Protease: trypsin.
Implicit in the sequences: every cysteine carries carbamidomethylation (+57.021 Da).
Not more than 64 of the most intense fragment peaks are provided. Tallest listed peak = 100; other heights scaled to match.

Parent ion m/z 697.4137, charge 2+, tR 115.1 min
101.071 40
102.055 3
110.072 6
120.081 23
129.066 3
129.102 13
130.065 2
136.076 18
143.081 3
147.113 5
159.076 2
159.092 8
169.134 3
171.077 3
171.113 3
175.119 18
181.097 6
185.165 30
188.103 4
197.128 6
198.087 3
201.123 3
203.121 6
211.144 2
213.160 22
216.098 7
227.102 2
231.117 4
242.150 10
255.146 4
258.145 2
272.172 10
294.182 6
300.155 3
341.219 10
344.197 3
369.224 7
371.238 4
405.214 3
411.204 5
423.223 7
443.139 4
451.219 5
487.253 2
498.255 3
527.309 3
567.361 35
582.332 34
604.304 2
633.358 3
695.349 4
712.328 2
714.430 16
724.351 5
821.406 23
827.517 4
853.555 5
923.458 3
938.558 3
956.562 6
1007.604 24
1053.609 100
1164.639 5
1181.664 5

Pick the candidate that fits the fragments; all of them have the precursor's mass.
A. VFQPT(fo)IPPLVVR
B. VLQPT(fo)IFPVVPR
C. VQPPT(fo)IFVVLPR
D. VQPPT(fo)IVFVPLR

Answer: B
How many b and y ions match? 1 for A, 12 for B, 2 for C and 1 for D.

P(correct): 90%
Peak labels: 1053.609 [y9]; 101.071 [Q immonium]; 567.361 [y5]; 582.332 [y10-H2O^2]; 185.165 [a2]; 120.081 [F immonium]; 213.160 [b2]; 175.119 [y1]; 714.430 [y6]; 242.150 [int. LQ]; 341.219 [b3]; 272.172 [y2]; 956.562 [y8]; 197.128 [int. PV]; 1164.639 [y10-NH3]; 1181.664 [y10]; 827.517 [y7]; 255.146 [y2-NH3]; 371.238 [y3]; 169.134 [int. PV-CO]; 527.309 [y9^2]; 344.197 [int. FPV]; 227.102 [int. PT(fo)]; 487.253 [int. PT(fo)IF]